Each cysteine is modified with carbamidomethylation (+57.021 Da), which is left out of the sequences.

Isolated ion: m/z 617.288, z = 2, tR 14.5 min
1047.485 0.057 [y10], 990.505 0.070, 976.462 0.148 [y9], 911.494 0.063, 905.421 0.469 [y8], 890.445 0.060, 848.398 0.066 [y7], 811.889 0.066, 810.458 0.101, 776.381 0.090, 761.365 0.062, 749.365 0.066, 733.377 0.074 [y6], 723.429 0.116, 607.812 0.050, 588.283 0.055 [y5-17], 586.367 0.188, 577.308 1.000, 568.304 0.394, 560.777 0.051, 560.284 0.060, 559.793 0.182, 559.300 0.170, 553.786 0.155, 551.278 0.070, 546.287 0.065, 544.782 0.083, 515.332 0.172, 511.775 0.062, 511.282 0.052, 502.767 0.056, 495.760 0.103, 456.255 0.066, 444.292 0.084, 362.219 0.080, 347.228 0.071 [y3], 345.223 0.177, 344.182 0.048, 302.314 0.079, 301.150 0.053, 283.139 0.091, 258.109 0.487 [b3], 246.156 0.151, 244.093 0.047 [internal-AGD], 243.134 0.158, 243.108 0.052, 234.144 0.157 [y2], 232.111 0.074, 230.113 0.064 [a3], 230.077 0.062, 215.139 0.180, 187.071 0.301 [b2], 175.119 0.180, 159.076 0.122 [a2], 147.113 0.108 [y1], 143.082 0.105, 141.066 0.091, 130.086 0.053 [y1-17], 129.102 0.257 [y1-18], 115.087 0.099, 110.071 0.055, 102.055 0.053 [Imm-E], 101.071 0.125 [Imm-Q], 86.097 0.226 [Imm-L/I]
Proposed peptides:
1. ADAAGDQEELSK (probable, 90%)
Modifications: none | Chemical formula: C49H80N14O23 | Calculated mass: 1232.5521 Da | Explained intensity: 35% | Bonds covered: 8 of 11 | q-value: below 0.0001 | Neutral mass: 1232.561 Da | Order not shown by the fragments: A1-D2, Q7-E9

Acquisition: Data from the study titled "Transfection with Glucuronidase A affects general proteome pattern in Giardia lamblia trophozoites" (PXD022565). The sample was sourced from Giardia duodenalis assemblage B. Experimental condition: strain: WBC6; material: trophozoites; genotype: wild type (untransfected); medium: modified TYI-S-33. Proteolysis: trypsin. The peptide ions were fragmented by HCD; the mass spectrometer was Q Exactive HF.